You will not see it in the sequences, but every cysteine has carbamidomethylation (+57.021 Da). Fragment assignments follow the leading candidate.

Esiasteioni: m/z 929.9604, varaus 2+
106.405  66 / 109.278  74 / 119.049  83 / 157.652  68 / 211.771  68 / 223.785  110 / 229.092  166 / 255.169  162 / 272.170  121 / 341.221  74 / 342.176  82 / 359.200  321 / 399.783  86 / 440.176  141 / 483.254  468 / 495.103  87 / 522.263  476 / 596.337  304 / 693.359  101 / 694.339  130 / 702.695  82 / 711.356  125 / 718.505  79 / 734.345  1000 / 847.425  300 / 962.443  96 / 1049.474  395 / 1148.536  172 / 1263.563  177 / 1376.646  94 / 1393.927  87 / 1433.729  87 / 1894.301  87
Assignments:
y(2): 272.170
y(3): 359.200
y(4): 522.263
y(6): 734.345
y(7): 847.425
y(8): 962.443
y(9): 1049.474
y(10): 1148.536
y(11): 1263.563
y(12): 1376.646
b(2): 255.169
b(4): 483.254
b(5): 596.337
b(6): 711.356
y(3)-NH3: 342.176
b(6)-H2O: 693.359
b(6)-NH3: 694.339
a(3): 341.221
int NN: 229.092
Proposed sequence: (fo)-IINNLDVSDIPDYSPR
Conf.: 0.85
Mods: formylation on the N-terminus; Formula: C81H127N21O29; Precursor error: -2.5 ppm; Intensity explained: 80%; Backbone bonds with an ion: 11 of 15; From protein: Poly [ADP-ribose] polymerase (DDB_G0289141, Q54HY5); Precursor neutral mass: 1857.906 Da; Residues the ladder does not order: I1-I2, P11-D12, P15-R16

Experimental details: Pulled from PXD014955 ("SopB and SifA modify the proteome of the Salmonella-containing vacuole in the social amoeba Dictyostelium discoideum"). The study's record names Dictyostelium discoideum and Salmonella enterica subsp. enterica serovar Typhimurium str. 14028S. The study asks how the Salmonella Typhimurium effectors SopB and SifA remodel the Salmonella-containing vacuole in the amoeba Dictyostelium discoideum. Fractions enriched in the vacuoles were isolated from amoebae infected with wild-type, sopB or sifA bacteria and analysed by gel-fractionated shotgun proteomics. Recorded for this sample: fraction: gel slice 1. Enzyme used for proteolysis: trypsin. The peptide ions were fragmented by HCD; the mass spectrometer was Q Exactive.